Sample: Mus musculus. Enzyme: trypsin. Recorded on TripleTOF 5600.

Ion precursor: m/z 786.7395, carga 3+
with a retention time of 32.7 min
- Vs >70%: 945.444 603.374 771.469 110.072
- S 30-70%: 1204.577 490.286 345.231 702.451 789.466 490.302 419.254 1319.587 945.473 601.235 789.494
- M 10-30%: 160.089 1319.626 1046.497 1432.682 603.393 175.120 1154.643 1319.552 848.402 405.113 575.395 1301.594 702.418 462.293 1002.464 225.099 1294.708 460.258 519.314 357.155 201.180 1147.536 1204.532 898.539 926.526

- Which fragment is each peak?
  175.120 → y1
345.231 → y3
460.258 → y4
848.402 → y7
945.444 → y8
1046.497 → y9
1147.536 → y10
1204.577 → y11
1319.587 → y12
1432.682 → y13
419.254 → b1
490.286 → b2
603.374 → b3
702.451 → b4
789.466 → b5
926.526 → b6
1154.643 → b8
1301.594 → y12-H2O
771.469 → b5-H2O
1294.708 → b10-H2O
462.293 → a2
898.539 → a6
225.099 → internal-SH
110.072 → imm. H

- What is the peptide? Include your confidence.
  1. [+304.2054]-NALVSHLDGTTPVC[+57.0215]EDIGR, probability 99%